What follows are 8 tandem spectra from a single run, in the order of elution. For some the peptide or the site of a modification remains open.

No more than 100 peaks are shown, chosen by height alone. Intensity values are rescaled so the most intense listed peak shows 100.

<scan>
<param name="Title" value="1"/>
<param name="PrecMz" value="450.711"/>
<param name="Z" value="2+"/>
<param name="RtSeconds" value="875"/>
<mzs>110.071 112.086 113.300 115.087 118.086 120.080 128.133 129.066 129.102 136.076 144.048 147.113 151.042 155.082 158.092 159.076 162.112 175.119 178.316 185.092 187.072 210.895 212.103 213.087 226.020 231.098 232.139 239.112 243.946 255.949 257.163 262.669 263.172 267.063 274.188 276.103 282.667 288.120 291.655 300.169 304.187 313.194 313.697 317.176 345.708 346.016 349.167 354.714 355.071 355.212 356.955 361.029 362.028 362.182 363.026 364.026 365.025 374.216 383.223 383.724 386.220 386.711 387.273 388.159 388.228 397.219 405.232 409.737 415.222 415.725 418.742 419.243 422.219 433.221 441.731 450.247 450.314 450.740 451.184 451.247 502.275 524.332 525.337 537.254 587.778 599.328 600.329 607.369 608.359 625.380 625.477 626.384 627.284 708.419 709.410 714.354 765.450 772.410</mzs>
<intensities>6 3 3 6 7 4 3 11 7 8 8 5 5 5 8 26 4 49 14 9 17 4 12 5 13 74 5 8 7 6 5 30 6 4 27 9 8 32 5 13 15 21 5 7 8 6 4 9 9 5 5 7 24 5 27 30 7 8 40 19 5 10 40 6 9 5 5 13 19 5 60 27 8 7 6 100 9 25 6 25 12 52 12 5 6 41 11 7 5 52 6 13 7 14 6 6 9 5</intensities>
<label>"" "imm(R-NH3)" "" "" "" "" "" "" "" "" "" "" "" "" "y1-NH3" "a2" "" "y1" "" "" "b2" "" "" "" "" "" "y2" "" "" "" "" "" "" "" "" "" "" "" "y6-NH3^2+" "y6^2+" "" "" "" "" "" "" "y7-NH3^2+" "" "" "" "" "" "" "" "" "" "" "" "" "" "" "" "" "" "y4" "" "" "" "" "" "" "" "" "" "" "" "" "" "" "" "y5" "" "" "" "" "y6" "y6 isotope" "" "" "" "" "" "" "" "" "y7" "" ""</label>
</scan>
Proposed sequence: DADPNGVGR, probability 0.99
Chemical formula: C35H57N13O15
Calculated monoisotopic mass: 899.4097 Da
Cleavages seen: 6 of 8
Measured neutral mass: 899.407 Da
Apparently also in the isolation window: AGM[Oxidation]THIVR, 2+, precursor 450.74. Ions: b2 129.066, y2 274.188, b3 276.103, y3 387.273, y4 524.332, y5 625.380, y6 772.410

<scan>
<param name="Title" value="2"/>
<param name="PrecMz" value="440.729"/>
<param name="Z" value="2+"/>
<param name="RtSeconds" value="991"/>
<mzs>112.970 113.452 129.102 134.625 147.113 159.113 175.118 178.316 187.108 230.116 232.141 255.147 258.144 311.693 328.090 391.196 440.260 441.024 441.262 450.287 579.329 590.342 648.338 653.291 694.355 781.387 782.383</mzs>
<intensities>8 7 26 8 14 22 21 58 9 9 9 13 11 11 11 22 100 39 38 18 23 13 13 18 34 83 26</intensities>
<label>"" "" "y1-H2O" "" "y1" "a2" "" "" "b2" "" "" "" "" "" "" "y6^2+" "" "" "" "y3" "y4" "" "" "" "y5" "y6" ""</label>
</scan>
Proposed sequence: VSDEFRK, probability 0.98
Chemical formula: C38H61N11O13
Calculated monoisotopic mass: 879.4450 Da
Cleavages seen: 5 of 6
Measured neutral mass: 879.443 Da

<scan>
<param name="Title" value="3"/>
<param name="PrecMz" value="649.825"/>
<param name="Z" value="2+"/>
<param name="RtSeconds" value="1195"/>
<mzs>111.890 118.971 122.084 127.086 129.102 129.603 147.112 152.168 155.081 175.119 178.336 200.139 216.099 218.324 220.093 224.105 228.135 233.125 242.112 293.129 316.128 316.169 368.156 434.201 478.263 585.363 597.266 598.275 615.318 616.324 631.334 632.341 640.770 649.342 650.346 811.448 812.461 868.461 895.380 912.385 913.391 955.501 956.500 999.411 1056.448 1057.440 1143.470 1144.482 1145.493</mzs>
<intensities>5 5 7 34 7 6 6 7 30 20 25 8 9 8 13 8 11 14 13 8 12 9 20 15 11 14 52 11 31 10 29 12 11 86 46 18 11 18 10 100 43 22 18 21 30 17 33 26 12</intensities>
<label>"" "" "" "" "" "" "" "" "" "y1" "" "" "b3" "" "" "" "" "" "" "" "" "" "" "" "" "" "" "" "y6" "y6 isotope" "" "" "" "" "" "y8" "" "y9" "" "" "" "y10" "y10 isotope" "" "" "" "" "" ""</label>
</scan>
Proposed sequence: SGAQSGPVPNATGR, probability 0.90
Chemical formula: C52H87N19O20
Calculated monoisotopic mass: 1297.6375 Da
Cleavages seen: 6 of 13
From protein: (thale cress) hypothetical protein (AXX17_At1g73560, A0A178WI32)
Taxon: Arabidopsis thaliana
Measured neutral mass: 1297.635 Da

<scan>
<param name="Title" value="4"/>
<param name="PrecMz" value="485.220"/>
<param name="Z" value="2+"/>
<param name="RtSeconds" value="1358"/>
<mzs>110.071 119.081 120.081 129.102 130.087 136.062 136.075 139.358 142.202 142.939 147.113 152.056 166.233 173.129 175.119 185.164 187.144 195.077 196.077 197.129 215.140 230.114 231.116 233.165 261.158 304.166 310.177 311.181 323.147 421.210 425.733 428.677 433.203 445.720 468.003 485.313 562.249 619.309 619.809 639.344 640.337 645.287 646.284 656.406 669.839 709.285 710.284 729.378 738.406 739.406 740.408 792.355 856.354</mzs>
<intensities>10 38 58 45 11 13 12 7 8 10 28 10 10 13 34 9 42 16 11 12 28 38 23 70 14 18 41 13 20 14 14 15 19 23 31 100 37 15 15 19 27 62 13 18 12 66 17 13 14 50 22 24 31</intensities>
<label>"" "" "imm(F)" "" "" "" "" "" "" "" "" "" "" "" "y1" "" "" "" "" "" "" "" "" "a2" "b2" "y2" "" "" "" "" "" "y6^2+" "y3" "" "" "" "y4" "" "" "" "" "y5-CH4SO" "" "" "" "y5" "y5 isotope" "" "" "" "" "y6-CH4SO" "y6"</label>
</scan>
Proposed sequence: LFM[Oxidation]EEER, probability 0.99
Chemical formula: C41H64N10O15S
Calculated monoisotopic mass: 968.4273 Da
Cleavages seen: 6 of 6
Measured neutral mass: 968.425 Da

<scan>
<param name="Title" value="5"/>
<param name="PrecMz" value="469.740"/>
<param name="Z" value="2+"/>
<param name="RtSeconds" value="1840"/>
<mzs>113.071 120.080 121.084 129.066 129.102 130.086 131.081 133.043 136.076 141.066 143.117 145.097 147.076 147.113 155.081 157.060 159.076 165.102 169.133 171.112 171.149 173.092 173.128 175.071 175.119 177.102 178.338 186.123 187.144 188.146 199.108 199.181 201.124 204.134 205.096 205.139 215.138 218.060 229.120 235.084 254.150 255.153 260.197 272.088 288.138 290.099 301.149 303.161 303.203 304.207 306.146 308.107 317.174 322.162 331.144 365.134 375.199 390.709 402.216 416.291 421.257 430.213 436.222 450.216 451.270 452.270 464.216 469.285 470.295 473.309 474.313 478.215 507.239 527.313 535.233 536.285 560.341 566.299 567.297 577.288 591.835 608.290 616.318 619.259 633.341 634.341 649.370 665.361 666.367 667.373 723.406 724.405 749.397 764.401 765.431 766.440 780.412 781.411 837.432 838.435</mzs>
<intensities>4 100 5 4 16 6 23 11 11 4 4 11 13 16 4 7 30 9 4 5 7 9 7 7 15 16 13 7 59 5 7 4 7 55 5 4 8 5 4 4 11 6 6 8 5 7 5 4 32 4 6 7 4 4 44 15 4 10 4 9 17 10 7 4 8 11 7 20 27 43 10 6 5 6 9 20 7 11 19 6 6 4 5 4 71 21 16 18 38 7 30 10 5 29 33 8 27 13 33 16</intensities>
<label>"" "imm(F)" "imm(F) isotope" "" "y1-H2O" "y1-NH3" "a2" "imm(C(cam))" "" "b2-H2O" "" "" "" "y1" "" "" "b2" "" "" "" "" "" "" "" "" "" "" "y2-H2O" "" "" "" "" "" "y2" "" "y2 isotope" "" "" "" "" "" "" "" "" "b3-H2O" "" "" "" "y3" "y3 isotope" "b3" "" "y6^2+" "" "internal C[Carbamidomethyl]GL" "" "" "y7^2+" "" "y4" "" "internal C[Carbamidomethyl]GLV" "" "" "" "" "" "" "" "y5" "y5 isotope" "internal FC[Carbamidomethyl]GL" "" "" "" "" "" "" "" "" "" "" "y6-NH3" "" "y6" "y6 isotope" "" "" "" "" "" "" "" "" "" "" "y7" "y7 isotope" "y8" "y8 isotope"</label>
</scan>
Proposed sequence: TGFC[Carbamidomethyl]GLVGK, probability 0.99
Chemical formula: C41H67N11O12S
Calculated monoisotopic mass: 937.4691 Da
Cleavages seen: 8 of 8
Measured neutral mass: 937.465 Da

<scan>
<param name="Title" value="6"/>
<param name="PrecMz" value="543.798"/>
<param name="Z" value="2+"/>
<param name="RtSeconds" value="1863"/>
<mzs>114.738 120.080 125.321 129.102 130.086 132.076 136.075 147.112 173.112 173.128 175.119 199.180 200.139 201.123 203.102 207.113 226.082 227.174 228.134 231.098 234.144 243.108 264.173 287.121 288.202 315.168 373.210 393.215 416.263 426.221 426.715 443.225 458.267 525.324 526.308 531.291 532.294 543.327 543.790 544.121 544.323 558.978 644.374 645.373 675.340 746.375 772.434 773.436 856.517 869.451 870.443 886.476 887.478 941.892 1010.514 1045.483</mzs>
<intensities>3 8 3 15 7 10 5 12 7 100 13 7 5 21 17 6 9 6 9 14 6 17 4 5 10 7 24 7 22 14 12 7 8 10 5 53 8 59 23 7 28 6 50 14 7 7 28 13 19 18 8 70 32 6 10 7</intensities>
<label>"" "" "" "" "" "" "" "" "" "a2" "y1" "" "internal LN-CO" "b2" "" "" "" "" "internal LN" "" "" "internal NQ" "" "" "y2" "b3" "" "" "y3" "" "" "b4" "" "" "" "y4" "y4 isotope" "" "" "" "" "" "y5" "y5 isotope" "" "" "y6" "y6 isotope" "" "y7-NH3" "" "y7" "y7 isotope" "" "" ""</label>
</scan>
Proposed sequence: SLNQLDQLR, probability 0.99
Chemical formula: C45H79N15O16
Calculated monoisotopic mass: 1085.5829 Da
Cleavages seen: 7 of 8
Measured neutral mass: 1085.581 Da

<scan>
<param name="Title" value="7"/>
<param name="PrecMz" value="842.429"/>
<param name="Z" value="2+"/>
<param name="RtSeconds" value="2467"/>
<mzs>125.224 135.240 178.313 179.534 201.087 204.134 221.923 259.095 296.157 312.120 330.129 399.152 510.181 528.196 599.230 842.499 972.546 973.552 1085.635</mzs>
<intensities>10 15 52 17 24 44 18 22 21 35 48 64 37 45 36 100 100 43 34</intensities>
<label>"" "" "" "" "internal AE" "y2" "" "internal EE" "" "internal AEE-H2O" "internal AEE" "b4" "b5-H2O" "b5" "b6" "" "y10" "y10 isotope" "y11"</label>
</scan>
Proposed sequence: [Gln->pyro-Glu]-QSAEEAIGNLNGTVIGK, probability 0.90
Chemical formula: C71H118N20O27
Calculated monoisotopic mass: 1682.8475 Da
Cleavages seen: 5 of 16
Measured neutral mass: 1682.843 Da

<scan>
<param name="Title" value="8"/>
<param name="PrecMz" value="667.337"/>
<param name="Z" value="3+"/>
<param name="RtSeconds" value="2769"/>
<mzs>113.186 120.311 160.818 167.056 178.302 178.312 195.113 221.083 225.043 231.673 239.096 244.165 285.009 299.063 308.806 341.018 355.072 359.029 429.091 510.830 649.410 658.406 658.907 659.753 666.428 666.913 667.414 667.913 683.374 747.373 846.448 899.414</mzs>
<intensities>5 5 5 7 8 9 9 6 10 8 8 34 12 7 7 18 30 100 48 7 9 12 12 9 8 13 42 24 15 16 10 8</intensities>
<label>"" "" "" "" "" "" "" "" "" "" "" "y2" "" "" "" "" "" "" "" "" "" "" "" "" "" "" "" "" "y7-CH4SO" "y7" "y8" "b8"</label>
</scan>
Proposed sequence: LENQDAIDAAIVGM[Oxidation]LADPK, probability 0.30 or IENQDAIDAAIVGM[Oxidation]LADPK, probability 0.30
The sequence fits with Ile and with Leu.
Measured neutral mass: 1998.989 Da

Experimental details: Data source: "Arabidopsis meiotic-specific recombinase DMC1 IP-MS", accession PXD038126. Sample source (organism): Arabidopsis thaliana. Anti-FLAG immunoprecipitation; reduction with DTT, acrylamide alkylation, FASP trypsin digestion; nanoLC (EASY-nLC 1200, C18) coupled to Orbitrap Fusion Lumos, HCD data-dependent MS/MS; Proteome Discoverer/Mascot search with lysine ubiquitination. Conditions of this sample: treatment: anti-FLAG immunoprecipitation. Peptides were produced with trypsin as the protease. Fragmentation: HCD; instrument: Orbitrap Fusion Lumos.